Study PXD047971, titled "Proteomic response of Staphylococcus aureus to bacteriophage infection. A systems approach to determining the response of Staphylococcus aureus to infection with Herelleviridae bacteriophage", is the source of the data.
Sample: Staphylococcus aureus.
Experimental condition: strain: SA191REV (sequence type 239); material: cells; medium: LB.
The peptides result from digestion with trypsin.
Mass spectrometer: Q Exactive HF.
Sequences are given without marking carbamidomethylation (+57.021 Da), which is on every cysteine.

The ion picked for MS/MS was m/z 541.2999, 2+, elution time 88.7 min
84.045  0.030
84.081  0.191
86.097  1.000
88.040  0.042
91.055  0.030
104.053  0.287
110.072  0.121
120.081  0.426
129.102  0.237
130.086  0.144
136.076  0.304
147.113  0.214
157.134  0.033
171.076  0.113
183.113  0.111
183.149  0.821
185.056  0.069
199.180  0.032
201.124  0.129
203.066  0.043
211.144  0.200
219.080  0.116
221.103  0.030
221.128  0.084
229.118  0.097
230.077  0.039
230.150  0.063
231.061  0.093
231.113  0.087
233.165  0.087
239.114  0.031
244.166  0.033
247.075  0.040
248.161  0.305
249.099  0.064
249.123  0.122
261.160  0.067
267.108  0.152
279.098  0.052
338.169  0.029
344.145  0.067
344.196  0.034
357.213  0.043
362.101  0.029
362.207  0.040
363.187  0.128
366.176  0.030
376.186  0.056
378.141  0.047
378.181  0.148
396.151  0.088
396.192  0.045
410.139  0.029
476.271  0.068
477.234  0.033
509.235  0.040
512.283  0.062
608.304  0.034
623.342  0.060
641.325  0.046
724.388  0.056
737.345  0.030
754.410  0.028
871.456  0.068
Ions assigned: 147.11 (y1), 248.16 (y2), 363.19 (y3), 476.27 (y4), 623.34 (y5), 724.39 (y6), 871.46 (y7), 211.14 (b2), 129.10 (y1-H2O), 130.09 (y1-NH3), 230.15 (y2-H2O), 183.15 (a2), 201.12 (internal ID-CO), 221.13 (internal FT-CO), 229.12 (internal ID), 231.11 (internal FT-H2O), 233.17 (internal IF-CO), 249.12 (internal FT), 261.16 (internal IF), 344.20 (internal IFT-H2O), 362.21 (internal IFT), 376.19 (internal FID), 378.18 (internal FTF-H2O), 396.19 (internal FTF), 477.23 (internal TFID), 84.08 (immonium K-NH3), 86.10 (immonium L/I), 88.04 (immonium D), 120.08 (immonium F)
Top candidate: PIFTFIDTK
Confidence: secure, 99%
PTMs: none
Elemental formula: C53H80N10O14
Monoisotopic mass: 1080.5855 Da
Error: -0.3 ppm
Intensity explained: 68%
Cleavages seen: 7 of 8
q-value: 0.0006
Protein: Acetyl-coenzyme A carboxylase carboxyl transferase subunit alpha (accA, Q99TG3)